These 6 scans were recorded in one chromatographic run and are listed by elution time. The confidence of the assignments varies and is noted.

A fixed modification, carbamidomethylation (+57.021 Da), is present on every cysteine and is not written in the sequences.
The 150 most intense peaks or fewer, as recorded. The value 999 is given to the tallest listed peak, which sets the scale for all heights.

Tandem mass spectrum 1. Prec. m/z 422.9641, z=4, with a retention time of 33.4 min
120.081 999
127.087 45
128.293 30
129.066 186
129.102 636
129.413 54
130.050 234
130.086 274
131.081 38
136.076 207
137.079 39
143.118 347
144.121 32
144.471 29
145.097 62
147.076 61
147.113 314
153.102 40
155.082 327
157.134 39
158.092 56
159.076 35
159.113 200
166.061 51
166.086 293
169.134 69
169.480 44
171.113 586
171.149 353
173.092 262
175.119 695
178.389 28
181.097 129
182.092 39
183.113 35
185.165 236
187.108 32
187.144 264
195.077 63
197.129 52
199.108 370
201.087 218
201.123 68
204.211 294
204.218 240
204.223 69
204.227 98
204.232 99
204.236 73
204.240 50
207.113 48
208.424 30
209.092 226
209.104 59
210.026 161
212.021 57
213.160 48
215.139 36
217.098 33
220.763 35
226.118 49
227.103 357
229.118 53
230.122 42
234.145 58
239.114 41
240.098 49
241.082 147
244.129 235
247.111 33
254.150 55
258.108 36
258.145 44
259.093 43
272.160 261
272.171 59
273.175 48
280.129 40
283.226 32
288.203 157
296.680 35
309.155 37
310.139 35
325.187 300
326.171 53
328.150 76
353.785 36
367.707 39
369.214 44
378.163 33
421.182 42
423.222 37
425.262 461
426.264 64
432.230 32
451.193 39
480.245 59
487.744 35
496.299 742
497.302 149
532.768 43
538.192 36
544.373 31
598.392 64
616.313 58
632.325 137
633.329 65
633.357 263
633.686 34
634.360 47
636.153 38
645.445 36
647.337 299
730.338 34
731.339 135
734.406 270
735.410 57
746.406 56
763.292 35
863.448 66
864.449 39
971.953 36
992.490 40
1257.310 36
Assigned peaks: y1 +R at 175.119, y2 +I at 288.203, y3 +H at 425.262, y4 +A at 496.299, y5 +H at 633.357, y6 +T at 734.406, y6(2+) at 367.707, y7 +E at 863.448, y7(2+) at 432.230, y8 +E at 992.490, b2 +VA at 171.113, b3 +T at 272.160, b4 +P at 369.214, y1-NH3 at 158.092, y8-H2O(2+) at 487.744, b2-H2O at 153.102, b3-H2O at 254.150, b5-H2O at 480.245, a2 at 143.118, TPE-H2O internal at 310.139, TPE internal at 328.150, a2 isotope at 144.121, y3 isotope at 426.264, y4 isotope at 497.302, y5 isotope at 634.360, y6 isotope at 735.410, y7 isotope at 864.449
Rank 1: VATPEQAEETHAHIR - 75%

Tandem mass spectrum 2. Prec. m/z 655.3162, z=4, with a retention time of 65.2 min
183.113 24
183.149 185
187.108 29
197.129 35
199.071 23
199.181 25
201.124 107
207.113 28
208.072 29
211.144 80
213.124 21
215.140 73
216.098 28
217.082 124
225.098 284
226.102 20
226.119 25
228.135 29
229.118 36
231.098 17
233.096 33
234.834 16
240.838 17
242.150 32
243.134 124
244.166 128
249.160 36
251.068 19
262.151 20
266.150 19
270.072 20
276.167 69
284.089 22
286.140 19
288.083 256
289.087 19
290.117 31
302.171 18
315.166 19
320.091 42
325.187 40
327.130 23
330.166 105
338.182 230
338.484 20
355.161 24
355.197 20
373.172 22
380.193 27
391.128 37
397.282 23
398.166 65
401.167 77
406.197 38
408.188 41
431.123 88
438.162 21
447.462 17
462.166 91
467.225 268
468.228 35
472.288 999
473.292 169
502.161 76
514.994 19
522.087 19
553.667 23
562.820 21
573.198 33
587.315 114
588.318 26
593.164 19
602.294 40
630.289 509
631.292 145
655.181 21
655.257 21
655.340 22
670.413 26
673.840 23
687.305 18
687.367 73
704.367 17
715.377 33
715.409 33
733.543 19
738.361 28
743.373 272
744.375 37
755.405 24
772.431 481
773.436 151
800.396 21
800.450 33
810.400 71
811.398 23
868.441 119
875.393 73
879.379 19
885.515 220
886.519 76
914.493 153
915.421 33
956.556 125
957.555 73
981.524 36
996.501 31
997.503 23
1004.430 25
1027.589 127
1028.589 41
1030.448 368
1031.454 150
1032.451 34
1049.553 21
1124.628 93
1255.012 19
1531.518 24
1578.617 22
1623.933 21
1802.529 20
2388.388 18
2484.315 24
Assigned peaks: y2 +TR at 276.167, y4 +PV at 472.288, y5 +D at 587.315, y6 +K at 715.409, y7 +G at 772.431, y8 +I at 885.515, y9 +A at 956.556, y10 +A at 1027.589, y13(2+) +GDM(+15.99) at 673.840, y14(2+) +E at 738.361, b2 +SH at 225.098, b3 +L at 338.182, b4 +E at 467.225, b5 +Y at 630.289, b6 +I at 743.373, b7 +G at 800.396, b8 +D at 915.421, b9 +D at 1030.448, y4-NH3(2+) at 228.135, y7-NH3 at 755.405, a5 at 602.294, a6 at 715.377, VT-H2O internal at 183.113, PV internal at 197.129, VT internal at 201.124, LE-CO internal at 215.140, DL internal at 229.118, AIG internal at 242.150, LE internal at 243.134, IGD internal at 286.140, GDD internal at 288.083, M(+15.99)AA internal at 290.117, GDM(+15.99) internal at 320.091, HLE internal at 380.193, GDM(+15.99)A internal at 391.128, IGDD internal at 401.167, LEY internal at 406.197, b2 isotope at 226.102, GDD internal isotope at 289.087, b4 isotope at 468.228, y4 isotope at 473.292, y5 isotope at 588.318, b5 isotope at 631.292, b6 isotope at 744.375, y7 isotope at 773.436, y8 isotope at 886.519, y9 isotope at 957.555, y10 isotope at 1028.589, b9 isotope at 1031.454, b9 2nd isotope at 1032.451
Rank 1: SHLEYIGDDLEGDM(+15.99)AAIGKDPVTR - 99%
Theoretical neutral mass: 2617.2330 Da
Mass error: +1.0 ppm
Backbone bonds with an ion: 18 of 23
Specificity: one end was not made by the enzyme
Residues whose order the peaks leave open: S1-H2, G12-M14, P21-V22, T23-R24

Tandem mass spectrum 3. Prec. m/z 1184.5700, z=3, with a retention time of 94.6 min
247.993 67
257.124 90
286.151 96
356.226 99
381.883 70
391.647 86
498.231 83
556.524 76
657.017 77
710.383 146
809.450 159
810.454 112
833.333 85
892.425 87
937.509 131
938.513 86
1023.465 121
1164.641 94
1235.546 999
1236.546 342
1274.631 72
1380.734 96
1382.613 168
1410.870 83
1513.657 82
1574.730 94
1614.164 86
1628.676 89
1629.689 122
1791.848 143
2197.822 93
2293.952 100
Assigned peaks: y8 at 892.425, y9 +M at 1023.465, y11 +PD at 1235.546, y12 +F at 1382.613, y13 +M at 1513.657, y14 +D at 1628.676, b2 +RE at 286.151, b4 +PD at 498.231, b6 +LV at 710.383, b7 +V at 809.450, b8 +Q at 937.509, b10 +QV at 1164.641, QQ internal at 257.124, b7 isotope at 810.454, b8 isotope at 938.513, y11 isotope at 1236.546, y14 isotope at 1629.689
Rank 1: REPDLVVQQVSAGGLESGVDMFPDMSDDLESVK selected as M+2 - 90%
Theoretical neutral mass: 3548.6651 Da
Backbone bonds with an ion: 12 of 32
Residues whose order the peaks leave open: R1-E2, P3-D4, L5-V6, Q9-V10, S11-V19, P23-D24, S26-K33

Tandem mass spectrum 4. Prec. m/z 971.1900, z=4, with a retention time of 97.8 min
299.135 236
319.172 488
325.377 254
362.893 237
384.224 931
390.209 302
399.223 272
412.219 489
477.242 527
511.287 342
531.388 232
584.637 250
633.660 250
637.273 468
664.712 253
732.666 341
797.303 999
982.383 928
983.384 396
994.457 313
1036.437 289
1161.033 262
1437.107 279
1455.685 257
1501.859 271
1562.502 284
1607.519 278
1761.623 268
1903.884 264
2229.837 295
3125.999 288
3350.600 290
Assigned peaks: y3 +GSR at 319.172, y4 +A at 390.209, y5 +S at 477.242, y6 +C at 637.273, y7 +C at 797.303, y9 +GQ at 982.383, b3 +SPN at 299.135, b4 +I at 412.219, b5 +V at 511.287, a4 at 384.224, VLAD internal at 399.223, y9 isotope at 983.384
Rank 1: SPNIVLADSDLDYAVEYSHSALFFN(+0.98)QGQCCSAGSR selected as M+2 - 50% / SPNIVLADSDLDYAVEYSHSALFFNQGQCCSAGSR selected as M+3 - 20% / SPNIVLADSDLDYAVEYSHSALFFNQ(+0.98)GQCCSAGSR selected as M+2 - 20%
The 1 Da shift has two readings: isotope or deamidation.

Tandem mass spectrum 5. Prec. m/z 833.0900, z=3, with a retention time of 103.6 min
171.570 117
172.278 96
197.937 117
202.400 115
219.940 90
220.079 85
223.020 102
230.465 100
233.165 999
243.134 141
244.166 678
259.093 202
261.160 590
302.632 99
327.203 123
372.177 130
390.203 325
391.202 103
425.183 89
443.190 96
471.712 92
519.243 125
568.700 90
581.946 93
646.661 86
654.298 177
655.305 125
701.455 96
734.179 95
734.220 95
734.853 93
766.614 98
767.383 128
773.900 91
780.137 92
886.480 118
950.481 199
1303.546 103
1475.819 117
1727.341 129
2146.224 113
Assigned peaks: y2 +PK at 244.166, y7 at 950.481, b2 +IF at 261.160, b3 +E at 390.203, b4 +E at 519.243, y3-CH4SO at 327.203, y7-CH4SO at 886.480, a2 at 233.165, EL internal at 243.134, EE internal at 259.093, EEL internal at 372.177, PGQSHF internal at 654.298, b3 isotope at 391.202, PGQSHF internal isotope at 655.305
Rank 1: IFEELFPGQSHFIPYLWM(+15.99)PK selected as M+2 - 70% / IFEELFPGQSHFIP(+15.99)YLWMPK selected as M+2 - 5% / IFEELFPGQSHFIPYLW(+15.99)MPK selected as M+2 - 5%
Positional isomers that this scan does not fully resolve.

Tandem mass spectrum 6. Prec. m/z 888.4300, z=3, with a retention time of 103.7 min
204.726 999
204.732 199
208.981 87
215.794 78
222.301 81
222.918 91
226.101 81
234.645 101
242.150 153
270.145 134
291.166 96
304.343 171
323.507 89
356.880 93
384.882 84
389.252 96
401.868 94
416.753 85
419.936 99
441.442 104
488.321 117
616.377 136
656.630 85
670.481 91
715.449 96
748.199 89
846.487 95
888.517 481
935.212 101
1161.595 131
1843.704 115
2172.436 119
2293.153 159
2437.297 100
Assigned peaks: y3 +LTR at 389.252, y4 +V at 488.321, y5 +Q at 616.377, y6 +V at 715.449, y7 +M at 846.487, y10 +AED at 1161.595, b3-H2O at 270.145
Rank 1: SSLQPPASM(+15.99)ENNDIAEDMVQVLTR selected as M+2 - 65% / SSLQP(+15.99)PASMENNDIAEDMVQVLTR selected as M+2 - 10% / SSLQPP(+15.99)ASMENNDIAEDMVQVLTR selected as M+2 - 10%
Positional isomers that this scan does not fully resolve.

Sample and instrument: The sample was digested using trypsin. The mass spectrometer was Q Exactive.